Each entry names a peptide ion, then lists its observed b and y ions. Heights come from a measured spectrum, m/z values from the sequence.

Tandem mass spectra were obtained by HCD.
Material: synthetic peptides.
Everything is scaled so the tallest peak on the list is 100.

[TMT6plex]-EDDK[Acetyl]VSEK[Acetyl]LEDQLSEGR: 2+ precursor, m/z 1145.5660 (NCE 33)
175.12  11 y1
232.14  36 y2
359.21  19 b1
361.18  6 y3
448.22  15 y4
474.24  55 b2
561.30  12 y5
589.27  100 b3
622.81  4 b8++
673.33  3 y11++
689.36  98 y6
759.37  50 b4
804.38  21 y7
858.44  53 b5
933.43  16 y8
945.47  14 b6
1046.51  16 y9
1074.52  21 b7
1216.62  17 y10
1244.62  16 b8
1345.66  6 y11
1357.70  10 b9
1432.69  30 y12
1486.75  6 b10
1531.76  7 y13
1601.77  19 b11
1701.87  13 y14
1729.83  3 b12
1816.89  5 y15
1931.92  2 y16

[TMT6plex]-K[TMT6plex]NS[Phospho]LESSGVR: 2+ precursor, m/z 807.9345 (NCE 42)
175.12  100 y1
274.19  7 y2
331.21  11 y3
418.24  17 y4
505.27  84 y5
587.43  41 b1
634.32  11 y6
701.47  18 b2
747.40  38 y7

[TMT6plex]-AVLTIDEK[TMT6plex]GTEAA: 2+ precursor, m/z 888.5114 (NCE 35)
301.21  100 b1
400.28  95 b2
513.36  60 b3
614.41  43 b4
664.91  21 b8++
693.42  15 b9++
727.49  17 b5
743.95  21 b10++
805.46  26 y6
808.47  63 b11++
842.52  54 b6
843.99  27 b12++
934.50  42 y7
971.56  13 b7
1049.53  22 y8
1162.62  16 y9
1263.66  29 y10
1376.75  23 y11
1475.82  12 y12

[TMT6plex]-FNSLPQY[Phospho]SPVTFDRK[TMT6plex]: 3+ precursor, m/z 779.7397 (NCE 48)
266.69  19 y2++
376.28  47 y1
377.24  41 b1
448.26  6 y5++
491.28  51 b2
532.38  25 y2
546.32  4 y7++
578.31  100 b3
647.40  7 y3
691.40  55 b4
794.47  4 y4
895.52  7 y5
916.51  6 b6
1091.64  11 y7

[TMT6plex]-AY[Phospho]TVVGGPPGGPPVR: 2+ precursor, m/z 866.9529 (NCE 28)
175.12  37 y1
301.21  14 b1
468.29  35 y4
525.31  23 y5
544.24  14 b2
744.35  35 b4
776.44  82 y8
833.46  42 y9
843.42  95 b5
890.48  100 y10
900.44  36 b6
957.46  68 b7
989.55  29 y11
1265.61  20 b11

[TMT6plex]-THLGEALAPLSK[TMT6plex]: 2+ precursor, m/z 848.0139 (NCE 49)
331.22  100 b1
376.28  33 y1
419.73  6 b6++
463.31  46 y2
468.28  90 b2
576.39  8 y3
581.36  29 b3
638.38  25 b4
673.44  50 y4
744.48  13 y5
767.42  55 b5
838.46  33 b6
928.60  2 y7
951.55  10 b7
1022.58  3 b8

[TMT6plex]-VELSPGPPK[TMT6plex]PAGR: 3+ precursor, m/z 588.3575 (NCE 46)
175.12  26 y1
232.14  6 y2
303.18  3 y3
329.24  38 b1
400.23  38 y4
427.77  5 y6++
458.28  100 b2
476.30  15 y7++
504.81  8 y8++
553.34  21 y9++
571.37  49 b3
596.85  7 y10++
653.40  2 y11++
658.40  51 b4
682.42  3 b9++
717.92  2 y12++
755.45  4 b5
757.49  3 y5
766.47  1 b11++
812.47  26 b6
854.54  21 y6
951.59  15 y7
1008.62  13 y8
1105.67  26 y9
1192.70  8 y10
1305.78  3 y11
1434.83  3 y12

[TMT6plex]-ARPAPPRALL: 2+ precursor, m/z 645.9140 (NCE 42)
132.10  9 y1
245.19  12 y2
301.21  25 b1
361.73  28 b5++
410.26  13 b6++
457.31  37 b2
488.31  63 b7++
495.81  5 y9++
523.82  17 b8++
554.36  5 b3
569.38  8 y5
580.37  36 b9++
625.40  37 b4
666.43  25 y6
722.45  12 b5
737.47  5 y7
819.50  5 b6
834.52  100 y8

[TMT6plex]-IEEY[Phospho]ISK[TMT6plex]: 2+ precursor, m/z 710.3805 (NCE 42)
343.25  100 b1
376.28  81 y1
463.31  93 y2
472.30  72 b2
576.39  32 y3
601.34  64 b3
819.42  12 y4
844.37  38 b4
948.46  6 y5
957.45  11 b5
1044.49  5 b6
1077.51  3 y6

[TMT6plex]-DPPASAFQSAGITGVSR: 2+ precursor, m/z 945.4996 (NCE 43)
175.12  18 y1
262.15  6 y2
345.20  100 b1
418.24  5 y4
442.25  10 b2
519.29  7 y5
610.34  5 b4
689.39  5 y7
697.37  8 b5
760.43  8 y8
768.41  13 b6
847.46  11 y9
915.48  8 b7
975.52  8 y10
1043.54  3 b8
1122.59  6 y11
1193.63  5 y12
1280.66  8 y13
1351.70  5 y14
1448.75  11 y15
1545.80  29 y16